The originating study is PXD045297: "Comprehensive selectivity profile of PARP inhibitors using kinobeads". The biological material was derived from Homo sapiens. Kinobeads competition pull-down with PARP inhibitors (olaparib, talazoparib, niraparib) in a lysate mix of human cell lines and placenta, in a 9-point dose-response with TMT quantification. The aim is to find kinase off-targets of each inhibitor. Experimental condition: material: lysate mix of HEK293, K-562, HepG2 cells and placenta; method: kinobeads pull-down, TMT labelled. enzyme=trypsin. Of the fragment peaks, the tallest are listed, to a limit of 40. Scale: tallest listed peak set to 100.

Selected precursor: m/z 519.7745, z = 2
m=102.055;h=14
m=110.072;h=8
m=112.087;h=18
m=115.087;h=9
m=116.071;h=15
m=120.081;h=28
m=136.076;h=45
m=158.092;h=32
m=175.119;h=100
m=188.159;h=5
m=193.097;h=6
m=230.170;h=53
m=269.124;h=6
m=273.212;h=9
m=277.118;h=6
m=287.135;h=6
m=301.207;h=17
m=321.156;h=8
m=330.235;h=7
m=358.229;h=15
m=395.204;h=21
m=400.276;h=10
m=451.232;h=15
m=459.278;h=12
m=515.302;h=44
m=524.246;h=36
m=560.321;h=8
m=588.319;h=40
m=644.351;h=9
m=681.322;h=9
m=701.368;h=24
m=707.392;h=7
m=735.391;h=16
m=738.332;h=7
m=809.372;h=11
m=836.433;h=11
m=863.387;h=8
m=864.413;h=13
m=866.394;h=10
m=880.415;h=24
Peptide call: (+229.16)-AVDEGYR
P(correct): 98%
Modifications: a TMT 6/10/11-plex tag on the N-terminus
Elemental formula: C42[13C]4H72N11[15N]O15
Mass error: -0.0 ppm
Cleavages seen: 6 of 6
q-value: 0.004
Taxon: Homo sapiens
Neutral mass: 1037.534 Da
Residues whose order the peaks leave open: none
Fragment annotation: 175.119 -> y1 | 230.170 -> tag ion | 136.076 -> Imm-Y | 515.302 -> b3 | 524.246 -> y4 | 158.092 -> y1-NH3 | 701.368 -> b5 | 395.204 -> y3 | 112.087 -> Imm-R-NH3 | 301.207 -> b1 | 102.055 -> Imm-E | 400.276 -> b2 | 644.351 -> b4 | 273.212 -> a1 | 321.156 -> y2-NH3